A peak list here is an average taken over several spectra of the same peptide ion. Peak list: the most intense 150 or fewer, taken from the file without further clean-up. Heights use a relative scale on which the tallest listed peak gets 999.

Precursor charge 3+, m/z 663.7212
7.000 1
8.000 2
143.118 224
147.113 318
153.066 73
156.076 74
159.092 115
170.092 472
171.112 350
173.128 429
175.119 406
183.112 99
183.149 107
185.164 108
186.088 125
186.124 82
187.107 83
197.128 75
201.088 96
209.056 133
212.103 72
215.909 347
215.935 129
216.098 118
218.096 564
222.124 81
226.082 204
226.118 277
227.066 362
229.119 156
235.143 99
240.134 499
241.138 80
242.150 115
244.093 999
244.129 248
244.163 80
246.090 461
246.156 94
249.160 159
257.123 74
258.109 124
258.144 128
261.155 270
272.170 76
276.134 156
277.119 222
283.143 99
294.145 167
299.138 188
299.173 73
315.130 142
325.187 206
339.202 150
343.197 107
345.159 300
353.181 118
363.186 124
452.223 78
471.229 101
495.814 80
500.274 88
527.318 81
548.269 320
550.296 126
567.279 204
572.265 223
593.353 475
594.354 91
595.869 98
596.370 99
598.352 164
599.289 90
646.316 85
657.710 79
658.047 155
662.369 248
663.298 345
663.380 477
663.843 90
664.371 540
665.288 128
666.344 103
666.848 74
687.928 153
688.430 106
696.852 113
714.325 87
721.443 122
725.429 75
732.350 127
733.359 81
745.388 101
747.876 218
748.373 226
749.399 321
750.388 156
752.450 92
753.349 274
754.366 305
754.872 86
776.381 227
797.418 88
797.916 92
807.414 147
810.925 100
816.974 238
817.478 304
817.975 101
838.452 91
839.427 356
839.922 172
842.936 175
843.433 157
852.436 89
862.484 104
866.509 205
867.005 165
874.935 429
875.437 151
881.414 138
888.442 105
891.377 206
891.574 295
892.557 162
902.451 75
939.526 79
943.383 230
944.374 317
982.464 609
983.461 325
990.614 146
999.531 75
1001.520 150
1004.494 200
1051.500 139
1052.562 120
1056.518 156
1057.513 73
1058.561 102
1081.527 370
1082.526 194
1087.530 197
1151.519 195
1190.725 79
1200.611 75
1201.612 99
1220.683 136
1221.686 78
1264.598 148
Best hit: EKVEEAISLVGLKPLAHR
Match confidence: 99%
Modifications: none | Chemical formula: C89H153N25O26 | Bond coverage: 9 of 17 | Source protein: Iron(3+)-hydroxamate import ATP-binding protein FhuC (fhuC, P07821) | Taxon: Escherichia coli
Peaks accounted for:
175.119	y1
593.353	y5
721.443	y6
990.614	y9
495.814	y9^2
1190.725	y11
595.869	y11^2
687.928	y13^2
752.450	y14^2
816.974	y15^2
866.509	y16^2
258.144	b2
999.531	b9
500.274	b9^2
240.134	b2-H2O
339.202	b3-H2O
657.710	p-H2O^3
658.047	p-NH3^3
241.138	b2-H2O 13C
594.354	y5 13C
596.370	y11^2 13C
688.430	y13^2 13C
817.478	y15^2 13C
817.975	y15^2 13C2
867.005	y16^2 13C

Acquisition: Taxon: Escherichia coli. Ions fragmented via HCD.